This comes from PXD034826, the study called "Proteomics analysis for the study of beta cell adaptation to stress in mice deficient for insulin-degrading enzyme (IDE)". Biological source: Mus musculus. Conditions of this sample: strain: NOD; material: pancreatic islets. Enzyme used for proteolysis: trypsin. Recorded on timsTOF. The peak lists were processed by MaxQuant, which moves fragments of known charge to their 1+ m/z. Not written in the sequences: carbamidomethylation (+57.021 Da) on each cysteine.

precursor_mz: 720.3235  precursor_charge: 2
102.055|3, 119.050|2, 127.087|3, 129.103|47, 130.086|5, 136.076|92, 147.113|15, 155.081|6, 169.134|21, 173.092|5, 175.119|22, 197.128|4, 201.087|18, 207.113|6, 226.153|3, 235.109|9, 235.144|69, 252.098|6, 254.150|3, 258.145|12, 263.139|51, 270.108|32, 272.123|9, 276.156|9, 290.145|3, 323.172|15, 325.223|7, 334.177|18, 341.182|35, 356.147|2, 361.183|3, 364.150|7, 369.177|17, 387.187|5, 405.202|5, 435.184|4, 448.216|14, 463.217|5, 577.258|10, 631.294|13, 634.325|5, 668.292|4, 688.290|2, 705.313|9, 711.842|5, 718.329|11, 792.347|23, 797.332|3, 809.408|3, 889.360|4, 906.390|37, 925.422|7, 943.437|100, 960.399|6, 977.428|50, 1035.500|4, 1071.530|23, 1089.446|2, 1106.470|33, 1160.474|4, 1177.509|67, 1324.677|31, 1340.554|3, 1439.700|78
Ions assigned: y1 +R at 175.119, y2 +D at 290.145, y3 +A at 361.183, y4 +S at 448.216, y5 +E at 577.258, y6 +Q at 705.313, y7 +S at 792.347, y8 +N at 906.390, y9 +A at 977.428, y10 +E at 1106.470, y11 +A at 1177.509, b2 +VY at 263.139, b3 +A at 334.177, b4 +E at 463.217, y6-NH3 at 688.290, y8-NH3 at 889.360, y9-NH3 at 960.399, y10-NH3 at 1089.446, y11-NH3 at 1160.474, a2 at 235.144, int. AE-CO at 173.092, int. AE at 201.087, int. YA-CO at 207.113, int. YA at 235.109, int. AEA at 272.123, int. YAE at 364.150, int. YAEA at 435.184, E immonium at 102.055, Y immonium at 136.076
Best match: VYAEANSQESADR (confident)
Formula: C58H90N18O25 | Theoretical neutral mass: 1438.6325 Da | Share of listed intensity explained: 52% | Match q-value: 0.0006 | Source protein: Phosphoacetylglucosamine mutase (Pgm3, Q9CYR6) | Protein's organism: Mus musculus | Observed mass: 1438.632 Da | Residues the ladder does not order: V1-Y2